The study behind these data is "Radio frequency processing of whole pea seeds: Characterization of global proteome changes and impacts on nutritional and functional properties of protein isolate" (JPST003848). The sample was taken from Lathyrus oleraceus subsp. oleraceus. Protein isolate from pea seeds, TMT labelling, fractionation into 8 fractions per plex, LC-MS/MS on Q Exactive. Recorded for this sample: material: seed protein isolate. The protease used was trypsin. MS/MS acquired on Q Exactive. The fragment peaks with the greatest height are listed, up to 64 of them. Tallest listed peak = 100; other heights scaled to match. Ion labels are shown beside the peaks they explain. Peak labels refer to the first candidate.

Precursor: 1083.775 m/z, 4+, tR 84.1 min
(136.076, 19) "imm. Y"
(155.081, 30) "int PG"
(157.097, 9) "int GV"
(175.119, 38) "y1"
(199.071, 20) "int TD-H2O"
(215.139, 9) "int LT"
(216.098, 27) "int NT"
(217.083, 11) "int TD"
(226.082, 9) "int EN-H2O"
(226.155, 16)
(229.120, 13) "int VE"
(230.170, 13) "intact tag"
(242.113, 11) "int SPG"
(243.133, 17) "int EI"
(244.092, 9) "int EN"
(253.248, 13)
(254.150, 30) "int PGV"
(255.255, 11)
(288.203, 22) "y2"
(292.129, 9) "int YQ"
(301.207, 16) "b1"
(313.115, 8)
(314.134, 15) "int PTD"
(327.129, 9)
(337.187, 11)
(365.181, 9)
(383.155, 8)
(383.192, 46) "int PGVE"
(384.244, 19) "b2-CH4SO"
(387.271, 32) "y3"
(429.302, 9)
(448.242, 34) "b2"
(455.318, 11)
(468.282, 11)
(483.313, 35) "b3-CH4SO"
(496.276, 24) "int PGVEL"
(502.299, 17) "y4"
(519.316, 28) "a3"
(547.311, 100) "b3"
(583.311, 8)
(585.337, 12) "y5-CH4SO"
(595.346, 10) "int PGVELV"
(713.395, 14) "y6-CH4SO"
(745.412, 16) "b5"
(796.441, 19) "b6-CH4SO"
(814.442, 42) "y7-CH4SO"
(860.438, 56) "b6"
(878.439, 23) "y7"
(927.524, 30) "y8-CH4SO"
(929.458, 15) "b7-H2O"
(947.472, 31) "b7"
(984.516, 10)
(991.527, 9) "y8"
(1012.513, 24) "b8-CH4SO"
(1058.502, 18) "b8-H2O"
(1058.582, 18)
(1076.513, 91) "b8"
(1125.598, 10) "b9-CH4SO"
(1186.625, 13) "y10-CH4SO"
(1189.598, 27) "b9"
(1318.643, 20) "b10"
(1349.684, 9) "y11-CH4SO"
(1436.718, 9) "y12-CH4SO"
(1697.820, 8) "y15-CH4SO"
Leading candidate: (+229.16)-AM(+15.99)VPTDSEIENTNISPGVELVESSSSYQMLTQM(+15.99)DVLR (90%)
Elemental formula: C179[13C]4H300N45[15N]O68S3
Calculated monoisotopic mass: 4331.0698 Da
Intensity explained: 88%
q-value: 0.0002
From protein: CBS domain-containing protein (KIW84_058323, A0A9D4X4N2)
Neutral mass: 4331.071 Da